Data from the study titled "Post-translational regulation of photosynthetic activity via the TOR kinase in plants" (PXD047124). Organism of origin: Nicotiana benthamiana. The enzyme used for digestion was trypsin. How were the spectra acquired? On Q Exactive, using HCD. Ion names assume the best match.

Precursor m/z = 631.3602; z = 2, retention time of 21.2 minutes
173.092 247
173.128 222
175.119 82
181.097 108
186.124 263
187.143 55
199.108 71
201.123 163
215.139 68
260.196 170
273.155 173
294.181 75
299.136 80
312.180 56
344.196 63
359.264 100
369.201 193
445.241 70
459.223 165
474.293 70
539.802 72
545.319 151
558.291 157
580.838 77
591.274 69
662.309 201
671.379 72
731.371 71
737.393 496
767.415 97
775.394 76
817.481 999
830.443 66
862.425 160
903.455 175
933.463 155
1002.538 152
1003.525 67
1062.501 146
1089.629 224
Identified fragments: 260.196: y2, 359.264: y3, 474.293: y4, 817.481: y7, 1089.629: y10, 545.319: y10++, 580.838: y11++, 173.092: b2, 445.241: b5, 903.455: b9, 299.136: b4-H2O, 186.124: int GK, 273.155: int SGK, 344.196: int PFV, 459.223: int PFVD, 558.291: int PFVDV, 671.379: int PFVDVL
Hits:
1. TASGKPFVDVLK (confidence 0.99)
Modifications: none; Precursor error: -1.5 ppm; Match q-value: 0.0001; Residues whose order the peaks leave open: S3-K5, P6-V8, L11-K12